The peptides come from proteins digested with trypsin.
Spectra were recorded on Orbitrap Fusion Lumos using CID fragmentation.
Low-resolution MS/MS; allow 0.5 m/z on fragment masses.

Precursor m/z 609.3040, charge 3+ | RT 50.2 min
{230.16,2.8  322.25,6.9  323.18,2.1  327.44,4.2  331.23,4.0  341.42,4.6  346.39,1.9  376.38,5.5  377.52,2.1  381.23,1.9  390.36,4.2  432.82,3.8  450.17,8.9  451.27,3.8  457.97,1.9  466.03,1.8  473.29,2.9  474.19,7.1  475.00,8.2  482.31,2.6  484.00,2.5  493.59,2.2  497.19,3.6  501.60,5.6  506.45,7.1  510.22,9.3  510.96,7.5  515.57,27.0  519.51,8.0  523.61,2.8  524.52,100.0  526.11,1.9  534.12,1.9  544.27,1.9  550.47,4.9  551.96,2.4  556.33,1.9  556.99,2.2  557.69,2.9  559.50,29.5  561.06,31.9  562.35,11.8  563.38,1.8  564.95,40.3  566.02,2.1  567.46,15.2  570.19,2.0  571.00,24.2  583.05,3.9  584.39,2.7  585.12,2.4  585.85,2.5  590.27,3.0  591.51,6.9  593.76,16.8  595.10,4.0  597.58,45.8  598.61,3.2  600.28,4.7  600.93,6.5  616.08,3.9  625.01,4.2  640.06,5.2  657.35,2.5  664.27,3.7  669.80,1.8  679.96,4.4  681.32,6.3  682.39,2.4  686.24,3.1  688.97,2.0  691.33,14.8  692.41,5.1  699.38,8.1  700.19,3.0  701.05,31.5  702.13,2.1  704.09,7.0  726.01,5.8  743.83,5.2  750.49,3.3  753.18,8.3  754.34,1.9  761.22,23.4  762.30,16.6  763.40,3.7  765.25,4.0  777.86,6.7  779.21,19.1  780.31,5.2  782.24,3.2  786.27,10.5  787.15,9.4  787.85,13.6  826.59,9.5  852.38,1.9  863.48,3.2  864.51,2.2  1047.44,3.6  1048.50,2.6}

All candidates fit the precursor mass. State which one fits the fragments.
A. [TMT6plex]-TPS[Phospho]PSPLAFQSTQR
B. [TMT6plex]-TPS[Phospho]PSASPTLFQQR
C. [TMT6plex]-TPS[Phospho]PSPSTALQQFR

[TMT6plex]-TPS[Phospho]PSPSTALQQFR (C).

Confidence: 0.85
Close rivals: [TMT6plex]-TPSPS[Phospho]PSTALQQFR 0.10
Identified fragments for the leading candidate:
* 322.25 = y2
* 331.23 = b1
* 450.17 = y3
* 497.19 = b3-H3PO4
* 519.51 = b9-H3PO4++
* 524.52 = y9++
* 595.10 = b3
* 681.32 = b5-H3PO4
* 682.39 = b5-H3PO4 iso1
* 691.33 = y5
* 699.38 = y13-H3PO4++
* 753.18 = b12++
* 761.22 = b5-H2O
* 779.21 = b5
* 780.31 = b5 iso1
* 826.59 = b13++
* 863.48 = y7
* 864.51 = y7 iso1
* 1047.44 = y9
* 1048.50 = y9 iso1